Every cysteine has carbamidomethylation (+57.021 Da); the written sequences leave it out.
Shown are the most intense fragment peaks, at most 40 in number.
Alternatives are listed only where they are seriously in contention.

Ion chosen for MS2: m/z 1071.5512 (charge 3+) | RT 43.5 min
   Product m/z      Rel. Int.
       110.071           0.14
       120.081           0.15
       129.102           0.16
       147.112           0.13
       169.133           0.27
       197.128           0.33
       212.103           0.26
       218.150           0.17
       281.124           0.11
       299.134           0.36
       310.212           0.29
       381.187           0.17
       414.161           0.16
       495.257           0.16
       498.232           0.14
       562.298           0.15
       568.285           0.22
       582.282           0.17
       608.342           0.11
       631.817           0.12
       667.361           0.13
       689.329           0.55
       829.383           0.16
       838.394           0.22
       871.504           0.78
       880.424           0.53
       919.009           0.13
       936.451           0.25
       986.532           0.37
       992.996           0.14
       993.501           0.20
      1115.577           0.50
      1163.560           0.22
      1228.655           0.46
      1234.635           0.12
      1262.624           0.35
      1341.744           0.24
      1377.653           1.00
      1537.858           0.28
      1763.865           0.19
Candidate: ALGSHREEPWVDPNSPVLLEDPVLCALAK, very likely, 90%
Molecular formula: C143H226N38O44S | Theoretical neutral mass: 3211.6336 Da | Precursor error: -0.6 ppm | Matched intensity: 92% | Stretches of unproven order: A1-E8, P9-W10, P13-S15, P16-V17, P22-L24, C25-L27
Fragment ions: 110.07: imm. H | 129.10: y1-H2O | 147.11: y1 | 169.13: PV-CO internal | 197.13: PV internal | 212.10: PN internal | 218.15: y2 | 281.12: PNS-H2O internal | 299.13: PNS internal | 310.21: PVL internal | 414.16: DPNS internal | 495.26: PNSPV internal | 498.23: PWVD internal | 562.30: y5 | 582.28: b10^2 | 608.34: PNSPVL internal | 631.82: b11^2 | 667.36: PVLLED internal | 689.33: b12^2 | 829.38: b15-H2O^2 | 838.39: b15^2 | 871.50: y8 | 880.42: b8 | 936.45: b17^2 | 986.53: y9 | 993.00: b18^2 | 993.50: b18^2+i | 1115.58: y10 | 1163.56: b10 | 1228.66: y11 | 1234.64: a11 | 1262.62: b11 | 1341.74: y12 | 1377.65: b12 | 1537.86: y14

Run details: Taxonomy: Homo sapiens. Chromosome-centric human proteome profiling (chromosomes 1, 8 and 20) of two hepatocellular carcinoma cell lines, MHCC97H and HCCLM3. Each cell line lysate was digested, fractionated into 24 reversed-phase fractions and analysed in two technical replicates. Fragmented by HCD.